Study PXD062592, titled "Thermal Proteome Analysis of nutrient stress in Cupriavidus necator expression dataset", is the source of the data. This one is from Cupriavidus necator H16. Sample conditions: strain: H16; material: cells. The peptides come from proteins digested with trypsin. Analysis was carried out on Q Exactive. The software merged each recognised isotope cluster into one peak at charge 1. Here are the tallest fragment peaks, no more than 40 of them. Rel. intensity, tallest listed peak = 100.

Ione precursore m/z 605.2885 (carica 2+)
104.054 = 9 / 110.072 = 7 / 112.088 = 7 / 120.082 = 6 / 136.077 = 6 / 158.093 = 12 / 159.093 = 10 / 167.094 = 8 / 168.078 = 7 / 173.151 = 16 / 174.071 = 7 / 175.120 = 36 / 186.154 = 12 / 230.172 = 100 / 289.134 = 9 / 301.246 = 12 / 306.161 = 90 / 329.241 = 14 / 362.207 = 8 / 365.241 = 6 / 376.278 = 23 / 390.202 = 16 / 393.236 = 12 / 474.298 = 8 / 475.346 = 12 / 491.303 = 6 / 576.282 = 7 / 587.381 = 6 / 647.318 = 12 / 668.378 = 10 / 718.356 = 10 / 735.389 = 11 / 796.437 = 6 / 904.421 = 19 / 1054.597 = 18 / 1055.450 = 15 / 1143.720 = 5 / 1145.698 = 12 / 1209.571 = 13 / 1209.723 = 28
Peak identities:
175.120,y1 +R
306.161,y2 +M
390.202,b1 +[TMT6plex]-C[Carbamidomethyl]
576.282,b2 +W
647.318,b3 +A
718.356,b4 +A
904.421,b6 +AD
158.093,y1-NH3
289.134,y2-NH3
362.207,a1
1209.571,precursor
104.054,imm. M
112.088,imm. R-NH3
159.093,imm. W
230.172,whole tag
Suggested sequence: [TMT6plex]-C[Carbamidomethyl]WAAADMR (almost certain)
Molecular formula: C48[13C]4H81N14[15N]O14S2 | Mass error: -0.7 ppm | Intensity explained: 57% | Bond coverage: 6 of 7 | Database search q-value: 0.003 | Protein's organism: Cupriavidus necator | Measured neutral mass: 1208.562 Da | Specificity: one end was not made by the enzyme | Order not fixed by the main ion series: A5-D6